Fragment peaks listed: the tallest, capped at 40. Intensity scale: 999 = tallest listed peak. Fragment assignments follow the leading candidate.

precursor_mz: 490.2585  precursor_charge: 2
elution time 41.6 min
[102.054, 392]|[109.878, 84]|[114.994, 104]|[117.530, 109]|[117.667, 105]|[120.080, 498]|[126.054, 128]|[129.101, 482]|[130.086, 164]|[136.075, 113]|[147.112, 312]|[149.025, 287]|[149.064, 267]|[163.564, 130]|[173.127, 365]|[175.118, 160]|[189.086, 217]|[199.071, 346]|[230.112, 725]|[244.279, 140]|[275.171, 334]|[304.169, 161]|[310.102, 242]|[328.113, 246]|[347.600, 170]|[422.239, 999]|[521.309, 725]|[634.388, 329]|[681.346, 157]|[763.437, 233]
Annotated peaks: y1 (147.112), y3 (275.171), y4 (422.239), y5 (521.309), y6 (634.388), y7 (763.437), y1-H2O (129.101), y1-NH3 (130.086), b2-H2O (199.071), b3-H2O (328.113), a1 (102.054), a2 (189.086), imm F (120.080)
Likeliest peptide: ESELVFGAK, 0.99
Mods: none
Formula: C44H70N10O15
Precursor error: +0.2 ppm
Matched intensity: 60%
Backbone bonds with an ion: 6 of 8
Protein: Nitric oxide synthase 3 (Nos3, P70313)
Position in protein: 166-174
Protein's organism: Mus musculus
Measured neutral mass: 978.502 Da
Order taken from the database: E1-S2, G7-A8

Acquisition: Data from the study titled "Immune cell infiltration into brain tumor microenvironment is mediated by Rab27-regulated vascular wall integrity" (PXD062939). The sample comes from Mus musculus. Sample conditions: genotype: Rab27a/b double heterozygous; time: 3 months of age. The proteins had been digested by trypsin. The instrument used was Orbitrap Fusion.